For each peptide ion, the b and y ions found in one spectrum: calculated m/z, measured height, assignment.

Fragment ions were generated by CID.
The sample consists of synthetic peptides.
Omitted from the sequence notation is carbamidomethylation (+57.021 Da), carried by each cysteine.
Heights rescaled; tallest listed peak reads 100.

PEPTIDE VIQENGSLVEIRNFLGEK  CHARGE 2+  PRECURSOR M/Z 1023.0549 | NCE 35
{333.177, 19} y3
{341.218, 5} b3
{446.261, 14} y4
{470.261, 5} b4
{553.304, 5} y9(2+)
{584.304, 5} b5
{593.329, 14} y5
{707.372, 19} y6
{728.357, 10} b7
{731.407, 10} y13(2+)
{788.428, 57} y14(2+)
{841.441, 5} b8
{852.949, 38} y15(2+)
{856.970, 10} b15(2+)
{863.473, 57} y7
{885.481, 5} b16(2+)
{916.979, 71} y16(2+)
{940.510, 24} b9
{950.002, 24} b17(2+)
{973.521, 24} y17(2+)
{976.557, 100} y8
{1069.552, 14} b10
{1105.600, 86} y9
{1204.668, 67} y10
{1317.753, 29} y11
{1338.738, 14} b12
{1404.785, 24} y12
{1452.781, 10} b13
{1461.806, 38} y13
{1575.849, 24} y14
{1599.849, 10} b14
{1704.891, 14} y15
{1712.933, 48} b15
{1769.954, 10} b16
{1898.997, 14} b17

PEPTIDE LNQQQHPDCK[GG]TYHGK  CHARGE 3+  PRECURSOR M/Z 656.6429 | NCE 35
{204.134, 4} y2
{228.134, 17} b2
{356.193, 12} b3
{481.228, 7} b8(2+)
{484.251, 11} b4
{504.257, 45} y4
{561.243, 4} b9(2+)
{605.304, 12} y5
{610.280, 100} y9(2+)
{612.310, 15} b5
{678.809, 60} y10(2+)
{682.312, 5} b10(2+)
{732.836, 10} b11(2+)
{742.839, 31} y11(2+)
{749.369, 31} b6
{806.868, 41} y12(2+)
{846.422, 12} b7
{847.442, 4} y6
{870.897, 77} y13(2+)
{882.897, 35} b13(2+)
{911.408, 25} b14(2+)
{927.919, 37} y14(2+)
{961.449, 11} b8
{1219.552, 4} y9

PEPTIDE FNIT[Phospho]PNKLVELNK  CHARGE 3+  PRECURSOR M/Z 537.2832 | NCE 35
{261.156, 4} y2
{262.119, 40} b2
{301.679, 4} y5(2+)
{358.221, 6} y6(2+)
{374.240, 11} y3
{375.203, 8} b3
{422.269, 5} y7(2+)
{448.207, 4} b7(2+)
{479.290, 5} y8(2+)
{503.282, 51} y4
{504.749, 100} b8(2+)
{527.816, 45} y9(2+)
{554.284, 7} b9(2+)
{556.217, 2} b4
{602.351, 43} y5
{618.323, 22} y10(2+)
{618.805, 17} b10(2+)
{674.865, 99} y11(2+)
{675.347, 72} b11(2+)
{715.435, 17} y6
{731.887, 43} y12(2+)
{732.368, 25} b12(2+)
{767.312, 2} b6
{843.530, 1} y7
{895.407, 8} b7
{1008.491, 7} b8
{1054.625, 2} y9

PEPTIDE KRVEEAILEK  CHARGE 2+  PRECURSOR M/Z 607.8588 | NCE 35
{276.155, 19} y2
{285.203, 5} b2
{357.201, 4} b6(2+)
{389.239, 33} y3
{413.743, 19} b7(2+)
{465.761, 4} y8(2+)
{470.285, 5} b8(2+)
{502.324, 12} y4
{513.314, 25} b4
{534.806, 28} b9(2+)
{543.811, 51} y9(2+)
{573.361, 35} y5
{642.357, 28} b5
{702.403, 19} y6
{713.394, 23} b6
{826.478, 81} b7
{831.446, 2} y7
{930.514, 11} y8
{939.562, 100} b8
{1068.605, 81} b9
{1086.615, 16} y9

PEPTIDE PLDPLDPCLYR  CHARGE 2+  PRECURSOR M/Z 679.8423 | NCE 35
{211.144, 5} b2
{326.171, 52} b3
{338.182, 2} y2
{423.224, 2} b4
{517.260, 13} y8(2+)
{536.308, 5} b5
{574.774, 19} y9(2+)
{651.335, 66} b6
{708.350, 96} y5
{823.377, 13} y6
{936.461, 4} y7
{1021.502, 2} b9
{1033.514, 100} y8
{1148.541, 48} y9
{1184.566, 2} b10
{1261.625, 2} y10

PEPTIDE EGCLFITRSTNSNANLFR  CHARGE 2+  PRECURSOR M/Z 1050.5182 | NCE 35
{435.271, 1} y3
{532.763, 2} b9(2+)
{549.314, 2} y4
{607.254, 2} b5
{620.352, 3} y5
{640.309, 2} b11(2+)
{690.853, 1} y12(2+)
{720.339, 1} b6
{734.394, 3} y6
{776.365, 2} b14(2+)
{821.426, 9} y7
{877.471, 6} y15(2+)
{889.928, 2} b16(2+)
{935.469, 6} y8
{957.486, 3} y16(2+)
{963.462, 1} b17(2+)
{977.487, 14} b8
{985.997, 100} y17(2+)
{1036.517, 7} y9
{1123.549, 19} y10
{1165.567, 2} b10
{1279.650, 5} y11
{1366.642, 2} b12
{1480.685, 5} b13
{1551.722, 4} b14
{1665.765, 3} b15
{1778.849, 3} b16
{1925.917, 8} b17